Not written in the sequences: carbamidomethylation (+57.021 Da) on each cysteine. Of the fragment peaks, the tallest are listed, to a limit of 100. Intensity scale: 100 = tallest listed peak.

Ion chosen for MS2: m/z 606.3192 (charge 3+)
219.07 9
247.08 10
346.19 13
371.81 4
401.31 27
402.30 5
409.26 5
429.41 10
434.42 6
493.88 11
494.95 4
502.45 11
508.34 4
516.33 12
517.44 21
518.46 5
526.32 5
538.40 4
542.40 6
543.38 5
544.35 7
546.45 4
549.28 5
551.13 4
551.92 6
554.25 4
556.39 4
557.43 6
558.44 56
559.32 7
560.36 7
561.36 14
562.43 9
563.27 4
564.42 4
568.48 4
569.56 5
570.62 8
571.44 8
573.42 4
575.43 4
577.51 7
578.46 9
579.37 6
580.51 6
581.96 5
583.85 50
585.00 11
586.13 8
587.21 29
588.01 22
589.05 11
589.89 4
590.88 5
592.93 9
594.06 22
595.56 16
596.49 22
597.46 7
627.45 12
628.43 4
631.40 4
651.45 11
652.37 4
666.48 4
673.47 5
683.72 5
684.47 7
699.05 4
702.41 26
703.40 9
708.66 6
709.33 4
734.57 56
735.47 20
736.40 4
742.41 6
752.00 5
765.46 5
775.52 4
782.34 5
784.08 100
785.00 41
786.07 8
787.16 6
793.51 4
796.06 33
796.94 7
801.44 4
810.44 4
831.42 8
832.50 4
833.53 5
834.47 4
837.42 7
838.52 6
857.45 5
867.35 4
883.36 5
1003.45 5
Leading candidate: LIGHHIADEQ[Deamidated]VSDILR
P(correct): 0.95
Precursor error: -6.7 ppm
Matched intensity: 21%
Backbone bonds with an ion: 7 of 15
Observed mass: 1815.936 Da
Fragment annotation:
ion	m/z
y3	401.31
y3 M+1	402.30
b8^2	429.41
b9^2	493.88
y4	516.33
b10^2 or b5	558.44
b12^2	651.45
y6	702.41
y6 M+1	703.40
b7	742.41
y14^2	796.06
y7	831.42
y7 M+1	832.50
b8	857.45

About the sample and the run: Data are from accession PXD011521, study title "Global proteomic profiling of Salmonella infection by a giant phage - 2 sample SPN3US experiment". The peptides result from digestion with trypsin. Mass spectrometer used: LTQ Orbitrap Velos. Expect fragment mass errors of up to 0.5 m/z.